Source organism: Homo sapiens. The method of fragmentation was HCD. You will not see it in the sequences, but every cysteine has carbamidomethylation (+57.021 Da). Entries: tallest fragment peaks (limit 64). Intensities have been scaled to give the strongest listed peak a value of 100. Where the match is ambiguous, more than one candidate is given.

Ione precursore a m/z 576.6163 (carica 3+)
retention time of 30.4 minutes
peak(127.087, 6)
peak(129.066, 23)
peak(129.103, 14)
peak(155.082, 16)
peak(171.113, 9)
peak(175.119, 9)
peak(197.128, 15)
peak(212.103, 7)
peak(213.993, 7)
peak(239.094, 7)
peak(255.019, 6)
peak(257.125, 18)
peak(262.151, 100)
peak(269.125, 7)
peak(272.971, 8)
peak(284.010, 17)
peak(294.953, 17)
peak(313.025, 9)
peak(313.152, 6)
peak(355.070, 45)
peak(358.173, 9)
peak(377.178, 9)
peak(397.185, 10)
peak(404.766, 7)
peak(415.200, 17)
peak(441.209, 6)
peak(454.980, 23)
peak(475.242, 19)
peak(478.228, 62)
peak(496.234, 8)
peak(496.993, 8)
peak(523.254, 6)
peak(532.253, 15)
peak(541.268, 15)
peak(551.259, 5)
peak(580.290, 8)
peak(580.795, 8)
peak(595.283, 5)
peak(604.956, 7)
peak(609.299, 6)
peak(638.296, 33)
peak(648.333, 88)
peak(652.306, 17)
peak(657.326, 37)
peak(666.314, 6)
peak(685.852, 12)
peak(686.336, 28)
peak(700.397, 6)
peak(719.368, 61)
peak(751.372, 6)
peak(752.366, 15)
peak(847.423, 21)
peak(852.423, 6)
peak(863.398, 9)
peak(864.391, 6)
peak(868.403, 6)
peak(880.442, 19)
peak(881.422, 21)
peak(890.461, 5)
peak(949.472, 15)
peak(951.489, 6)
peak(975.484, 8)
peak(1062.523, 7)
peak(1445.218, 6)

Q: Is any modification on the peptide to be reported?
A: No, none to report.

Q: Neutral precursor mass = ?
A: 1726.827 Da = 3 × (m/z − 1.00728).

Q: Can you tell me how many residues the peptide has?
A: Its length is 19 residues.

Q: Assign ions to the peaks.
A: 175.119 = y1; 262.151 = y2; 377.178 = y3; 478.228 = y4; 648.333 = y6; 719.368 = y7; 847.423 = y8; 975.484 = y10; 1062.523 = y11; 580.290 = y12²⁺; 657.326 = y14²⁺; 129.066 = b2; 257.125 = b3; 358.173 = b4; 415.200 = b5; 666.314 = b8; 881.422 = b11; 523.254 = y11-NH3²⁺; 397.185 = b5-H2O; 551.259 = b7-H2O; 863.398 = b11-H2O; 864.391 = b11-NH3; 127.087 = internal GP-CO; 155.082 = internal GP; 171.113 = internal AV; 212.103 = internal GPG; 313.152 = internal TGPG; 441.209 = internal PSGAQ; 580.795 = y12²⁺ 13C

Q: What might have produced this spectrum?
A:
- GAQTGPGPSGAQAAVTDSR, near certain, 99%

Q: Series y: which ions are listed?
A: y1, y2, y3, y4, y6, y7, y8, y10, y11, y12 and y14.

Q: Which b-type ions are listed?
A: b2, b3, b4, b5, b8 and b11.